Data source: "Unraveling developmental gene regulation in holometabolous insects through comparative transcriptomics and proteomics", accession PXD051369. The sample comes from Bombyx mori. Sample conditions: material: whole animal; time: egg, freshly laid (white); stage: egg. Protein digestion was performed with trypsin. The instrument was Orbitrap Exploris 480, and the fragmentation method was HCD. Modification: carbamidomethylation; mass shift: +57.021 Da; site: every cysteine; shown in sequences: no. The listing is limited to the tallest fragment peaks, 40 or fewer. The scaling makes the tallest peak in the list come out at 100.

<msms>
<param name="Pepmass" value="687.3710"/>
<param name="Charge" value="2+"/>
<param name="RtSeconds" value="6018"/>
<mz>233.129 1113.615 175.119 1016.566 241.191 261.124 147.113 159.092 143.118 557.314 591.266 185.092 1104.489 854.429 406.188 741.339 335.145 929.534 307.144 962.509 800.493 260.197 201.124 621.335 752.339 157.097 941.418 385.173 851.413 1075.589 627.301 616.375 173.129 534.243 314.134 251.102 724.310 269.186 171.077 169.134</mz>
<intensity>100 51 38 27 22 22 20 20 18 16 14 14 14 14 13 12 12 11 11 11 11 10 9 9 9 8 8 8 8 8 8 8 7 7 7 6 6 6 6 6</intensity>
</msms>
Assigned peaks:
  147.113 y1
  260.197 y2
  616.375 y5
  800.493 y7
  929.534 y8
  1016.566 y9
  1113.615 y10
  557.314 y10^2
  261.124 b2
  233.129 a2
  157.097 internal-PS-CO
  185.092 internal-PS
  314.134 internal-PSE
  385.173 internal-PSEA
  627.301 internal-PSEALE
Best match: PYPSEALENILK (99%)
Modified residues: none | Error: +2.6 ppm | Matched intensity: 52% | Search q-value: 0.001 | Protein match: phospholipase A2 (A0A8R1WNI2) | Taxon: Bombyx mori | Order taken from the database: P1-Y2, A6-L7, E8-I10